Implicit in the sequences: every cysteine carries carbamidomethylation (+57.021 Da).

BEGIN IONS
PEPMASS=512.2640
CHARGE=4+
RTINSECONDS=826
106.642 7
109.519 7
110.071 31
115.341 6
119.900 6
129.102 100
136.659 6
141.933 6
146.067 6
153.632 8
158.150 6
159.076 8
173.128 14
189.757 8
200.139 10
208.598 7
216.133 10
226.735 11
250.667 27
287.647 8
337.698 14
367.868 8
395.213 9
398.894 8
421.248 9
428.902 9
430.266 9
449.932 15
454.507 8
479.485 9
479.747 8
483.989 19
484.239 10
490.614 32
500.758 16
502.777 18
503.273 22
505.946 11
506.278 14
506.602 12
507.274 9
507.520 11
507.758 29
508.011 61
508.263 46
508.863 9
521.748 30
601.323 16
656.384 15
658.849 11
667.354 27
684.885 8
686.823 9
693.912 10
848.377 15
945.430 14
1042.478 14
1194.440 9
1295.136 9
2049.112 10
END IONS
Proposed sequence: SRKKSSDSKPPSCSERPL
Probability: 0.90
Other contenders: nothing close
Modifications: only the fixed ones
Precursor mass error: -2.7 ppm
Intensity explained: 36%
Bonds covered: 7 of 17
Observed mass: 2045.027 Da
Peaks accounted for: 250.667 is b(4)++, 337.698 is b(6)++, 367.868 is b(10)+++, 395.213 is b(7)++, 502.777 is b(9)++, 507.758 is precursor-H2O++++, 508.011 is precursor-H2O++++ 13C, 508.263 is precursor-H2O++++ 13C2, 521.748 is y(9)++, 601.323 is y(5), 656.384 is b(6)-H2O, 686.823 is y(12)++, 848.377 is y(7), 945.430 is y(8), 1042.478 is y(9)

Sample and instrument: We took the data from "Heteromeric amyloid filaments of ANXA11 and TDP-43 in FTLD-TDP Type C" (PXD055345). The biological material was derived from Homo sapiens. Sarkosyl-insoluble filaments were extracted from cortex of individuals with FTLD-TDP Type C and analysed by chymotryptic peptide mass spectrometry. The aim was to identify the proteins that make up the filaments, including ANXA11 together with TDP-43. Runs are STAGE-tip peptide fractions from two individuals. Conditions of this sample: material: prefrontal cortex, sarkosyl-insoluble filament extract; clinical group: FTLD-TDP type C; extract: sarkosyl-insoluble, chymotrypsin digest; fraction: 4. Digestion: chymotrypsin. Tandem mass spectra were obtained on Q Exactive Plus by means of HCD fragmentation.